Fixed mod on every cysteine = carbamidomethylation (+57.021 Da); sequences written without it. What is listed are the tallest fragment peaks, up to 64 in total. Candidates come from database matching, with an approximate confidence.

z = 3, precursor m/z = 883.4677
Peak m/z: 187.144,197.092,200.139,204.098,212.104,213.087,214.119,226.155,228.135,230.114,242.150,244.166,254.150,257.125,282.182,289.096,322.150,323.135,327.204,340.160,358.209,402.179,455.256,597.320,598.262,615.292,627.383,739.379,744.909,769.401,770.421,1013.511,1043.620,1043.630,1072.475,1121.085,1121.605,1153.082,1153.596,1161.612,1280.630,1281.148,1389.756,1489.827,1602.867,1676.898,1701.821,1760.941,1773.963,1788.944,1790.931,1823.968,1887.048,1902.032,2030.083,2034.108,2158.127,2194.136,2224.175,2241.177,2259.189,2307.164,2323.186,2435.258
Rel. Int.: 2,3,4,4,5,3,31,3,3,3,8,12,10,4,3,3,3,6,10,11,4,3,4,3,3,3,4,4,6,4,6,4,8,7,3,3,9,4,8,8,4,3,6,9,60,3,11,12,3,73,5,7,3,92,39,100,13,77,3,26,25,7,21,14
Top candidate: VNIQCPIECLRPELLADAVVNPK, fairly high
Modifications: only the fixed ones; Elemental formula: C115H194N32O35S2; Monoisotopic mass: 2647.3826 Da; Precursor mass error: -0.5 ppm; Matched intensity: 33%; Bonds covered: 8 of 22; Organism: Danio rerio; Residues whose order the peaks leave open: V1-N2, P6-I7, E8-D17, A18-V20, P22-K23
Matched peaks: {"b2-NH3": 197.092, "b2": 214.119, "y2-H2O": 226.155, "y2": 244.166, "b3": 327.204, "y3": 358.209, "internal IQC": 402.179, "b5-NH3": 598.262, "b5": 615.292, "y6": 627.383, "internal PIECLR": 769.401, "y20-NH3^2": 1153.082, "y20^2": 1161.612, "y16": 1823.968, "y18": 2034.108, "y19": 2194.136}

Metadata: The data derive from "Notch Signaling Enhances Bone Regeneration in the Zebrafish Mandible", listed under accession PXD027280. The biological material was derived from Danio rerio. Experimental condition: material: regenerating mandible tissue. Proteins were cut into peptides with trypsin. Note that the instrument was Q Exactive HF. Fragment peaks have been charge-reduced to 1+ wherever their charge could be determined.